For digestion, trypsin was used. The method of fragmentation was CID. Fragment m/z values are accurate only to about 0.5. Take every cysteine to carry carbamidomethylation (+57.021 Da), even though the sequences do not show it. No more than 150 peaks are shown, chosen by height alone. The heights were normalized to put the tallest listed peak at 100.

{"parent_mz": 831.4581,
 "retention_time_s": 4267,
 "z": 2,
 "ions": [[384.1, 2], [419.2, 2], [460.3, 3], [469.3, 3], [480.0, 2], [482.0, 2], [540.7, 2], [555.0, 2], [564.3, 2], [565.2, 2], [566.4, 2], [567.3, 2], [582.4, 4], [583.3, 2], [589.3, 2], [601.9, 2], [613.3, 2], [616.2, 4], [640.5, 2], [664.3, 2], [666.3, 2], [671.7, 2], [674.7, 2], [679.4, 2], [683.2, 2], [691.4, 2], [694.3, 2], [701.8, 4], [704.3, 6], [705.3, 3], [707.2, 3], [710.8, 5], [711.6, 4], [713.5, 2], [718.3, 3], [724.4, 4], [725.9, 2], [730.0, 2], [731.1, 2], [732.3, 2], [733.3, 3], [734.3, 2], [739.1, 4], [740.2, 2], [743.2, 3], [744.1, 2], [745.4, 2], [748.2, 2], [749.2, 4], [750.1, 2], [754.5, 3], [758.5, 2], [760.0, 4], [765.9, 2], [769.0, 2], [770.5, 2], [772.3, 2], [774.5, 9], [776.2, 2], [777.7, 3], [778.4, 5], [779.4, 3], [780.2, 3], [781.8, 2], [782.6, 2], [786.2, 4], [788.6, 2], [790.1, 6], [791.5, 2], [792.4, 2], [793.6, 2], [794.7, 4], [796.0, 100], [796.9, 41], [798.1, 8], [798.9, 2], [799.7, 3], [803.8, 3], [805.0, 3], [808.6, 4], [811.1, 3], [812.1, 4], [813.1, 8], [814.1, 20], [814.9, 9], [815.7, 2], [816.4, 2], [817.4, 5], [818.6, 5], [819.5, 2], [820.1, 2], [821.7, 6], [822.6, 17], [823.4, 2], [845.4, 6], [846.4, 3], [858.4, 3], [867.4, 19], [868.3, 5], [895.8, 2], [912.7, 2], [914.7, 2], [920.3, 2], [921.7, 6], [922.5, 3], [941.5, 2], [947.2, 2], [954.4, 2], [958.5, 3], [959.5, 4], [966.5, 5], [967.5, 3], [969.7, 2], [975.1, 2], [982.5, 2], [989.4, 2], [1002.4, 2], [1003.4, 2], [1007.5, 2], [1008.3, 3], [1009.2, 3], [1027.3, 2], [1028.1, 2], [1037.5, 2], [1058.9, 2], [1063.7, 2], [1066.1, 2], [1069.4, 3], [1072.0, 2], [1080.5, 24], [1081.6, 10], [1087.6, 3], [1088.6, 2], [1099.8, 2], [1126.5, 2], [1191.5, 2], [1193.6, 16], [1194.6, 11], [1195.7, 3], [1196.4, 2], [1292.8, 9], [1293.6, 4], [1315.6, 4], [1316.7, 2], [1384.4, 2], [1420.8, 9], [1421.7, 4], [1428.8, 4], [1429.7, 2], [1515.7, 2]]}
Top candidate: LQQVLNVYDEILSK
How sure: 99%
PTMs: none; Molecular formula: C75H124N18O24; Calculated monoisotopic mass: 1660.9036 Da; Precursor mass error: -1.2 ppm; Cleavages seen: 12 of 13; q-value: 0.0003; Observed mass: 1660.902 Da
Peak assignments:
m/z 460.3: y4+
m/z 589.3: y5+
m/z 704.3: y6+
m/z 867.4: y7+
m/z 966.5: y8+
m/z 1080.5: y9+
m/z 1193.6: y10+
m/z 1292.8: y11+
m/z 1420.8: y12+
m/z 469.3: b4+
m/z 582.4: b5+
m/z 958.5: b8+
m/z 1315.6: b11+
m/z 1428.8: b12+
m/z 1515.7: b13+
m/z 679.4: b6-NH3+
m/z 778.4: b7-NH3+
m/z 941.5: b8-NH3+
m/z 822.6: precursor-H2O++
m/z 705.3: y6+ iso1
m/z 779.4: b7-NH3+ iso1
m/z 868.3: y7+ iso1
m/z 967.5: y8+ iso1
m/z 1081.6: y9+ iso1
m/z 1194.6: y10+ iso1
m/z 1293.6: y11+ iso1
m/z 1316.7: b11+ iso1
m/z 1421.7: y12+ iso1
m/z 1429.7: b12+ iso1